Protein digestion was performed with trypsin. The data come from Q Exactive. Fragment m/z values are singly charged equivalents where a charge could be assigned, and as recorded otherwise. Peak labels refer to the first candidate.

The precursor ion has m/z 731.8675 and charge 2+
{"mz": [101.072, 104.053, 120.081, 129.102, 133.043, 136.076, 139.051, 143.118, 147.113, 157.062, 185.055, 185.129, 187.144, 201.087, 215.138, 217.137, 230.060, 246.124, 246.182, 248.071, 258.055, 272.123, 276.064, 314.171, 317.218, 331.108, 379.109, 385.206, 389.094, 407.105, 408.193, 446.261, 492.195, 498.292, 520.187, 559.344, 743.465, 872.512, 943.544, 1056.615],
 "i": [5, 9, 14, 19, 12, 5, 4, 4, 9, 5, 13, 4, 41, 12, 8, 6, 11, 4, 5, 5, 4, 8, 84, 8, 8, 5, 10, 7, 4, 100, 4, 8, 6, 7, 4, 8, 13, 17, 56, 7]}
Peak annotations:
m/z 407.105: b3
m/z 276.064: b2
m/z 943.544: y9
m/z 129.102: y1-H2O
m/z 872.512: y8
m/z 743.465: y7
m/z 201.087: int AE
m/z 133.043: a1
m/z 379.109: a3
m/z 147.113: y1
m/z 104.053: M immonium
m/z 272.123: int AEA
m/z 314.171: int IAE
m/z 559.344: y5
m/z 317.218: y3
m/z 446.261: y4
m/z 385.206: int IAEA
m/z 492.195: a4
m/z 248.071: a2
m/z 246.182: y2
m/z 520.187: b4
m/z 185.129: int IA
m/z 389.094: b3-H2O
m/z 258.055: b2-H2O
Proposed peptide: C[+57.0215]DMIAEAIIEAVK, 99%
Mods: carbamidomethylation on C1; Calculated monoisotopic mass: 1461.7207 Da; Mass error: -0.2 ppm; Backbone bonds with an ion: 10 of 12; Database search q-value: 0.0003